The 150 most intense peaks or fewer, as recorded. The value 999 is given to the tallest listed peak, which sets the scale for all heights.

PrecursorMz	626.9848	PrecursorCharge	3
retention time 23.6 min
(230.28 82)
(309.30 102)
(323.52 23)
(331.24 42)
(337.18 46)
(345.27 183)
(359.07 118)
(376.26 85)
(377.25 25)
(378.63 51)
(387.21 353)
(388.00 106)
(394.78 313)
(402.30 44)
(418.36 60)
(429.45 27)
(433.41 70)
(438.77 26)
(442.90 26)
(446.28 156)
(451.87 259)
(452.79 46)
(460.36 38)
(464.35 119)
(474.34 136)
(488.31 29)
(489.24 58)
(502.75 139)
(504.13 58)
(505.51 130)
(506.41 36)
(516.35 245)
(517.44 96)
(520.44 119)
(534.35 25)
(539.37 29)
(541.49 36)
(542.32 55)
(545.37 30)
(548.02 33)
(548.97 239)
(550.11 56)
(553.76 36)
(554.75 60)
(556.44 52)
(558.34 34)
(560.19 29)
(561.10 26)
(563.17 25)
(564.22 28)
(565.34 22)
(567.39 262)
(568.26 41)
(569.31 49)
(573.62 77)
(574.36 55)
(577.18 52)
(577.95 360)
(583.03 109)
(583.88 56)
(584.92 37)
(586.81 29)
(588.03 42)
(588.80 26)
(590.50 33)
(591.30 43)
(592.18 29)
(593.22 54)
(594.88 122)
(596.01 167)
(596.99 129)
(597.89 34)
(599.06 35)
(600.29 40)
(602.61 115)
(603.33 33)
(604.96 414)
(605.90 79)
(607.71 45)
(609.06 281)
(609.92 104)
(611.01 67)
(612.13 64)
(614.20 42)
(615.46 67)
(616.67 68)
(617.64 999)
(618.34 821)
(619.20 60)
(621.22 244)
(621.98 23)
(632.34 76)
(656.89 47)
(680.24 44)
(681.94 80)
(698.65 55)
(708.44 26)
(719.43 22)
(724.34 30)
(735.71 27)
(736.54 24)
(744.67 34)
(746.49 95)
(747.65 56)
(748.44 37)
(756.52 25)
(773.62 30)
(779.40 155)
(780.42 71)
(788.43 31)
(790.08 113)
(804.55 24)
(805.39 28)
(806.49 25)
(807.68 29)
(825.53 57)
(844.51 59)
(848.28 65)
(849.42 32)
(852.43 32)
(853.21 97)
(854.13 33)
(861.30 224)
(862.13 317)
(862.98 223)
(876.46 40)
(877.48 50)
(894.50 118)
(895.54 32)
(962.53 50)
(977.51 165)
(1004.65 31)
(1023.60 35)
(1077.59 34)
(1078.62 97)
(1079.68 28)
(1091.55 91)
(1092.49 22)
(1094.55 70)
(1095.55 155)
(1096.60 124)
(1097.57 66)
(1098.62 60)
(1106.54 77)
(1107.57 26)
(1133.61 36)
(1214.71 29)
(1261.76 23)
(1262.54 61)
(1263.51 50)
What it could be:
1. (tmt)-RASEDSEEEPSGK(tmt) | almost certain
Calculated mass: 1877.9372 Da
Precursor error: -2.5 ppm
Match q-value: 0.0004
Precursor neutral mass: 1877.933 Da
Annotation:
376.26 → y1
520.44 → y3
617.64 → y4
309.30 → y4^2
746.49 → y5
1091.55 → y8
788.43 → b5
394.78 → b5^2
1133.61 → b8
567.39 → b8^2
1262.54 → b9
594.88 → y9-H2O^2
516.35 → a3
502.75 → b7^2 or y7^2
621.22 → p-H2O^3
377.25 → y1 isotope
747.65 → y5 isotope
1092.49 → y8 isotope
1263.51 → b9 isotope

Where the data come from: The sample material stems from Homo sapiens. Enzymatic digestion was performed using trypsin. Spectra from Orbitrap Fusion Lumos, fragmentation method CID. Fragment masses are of low resolution, good to about 0.5 m/z.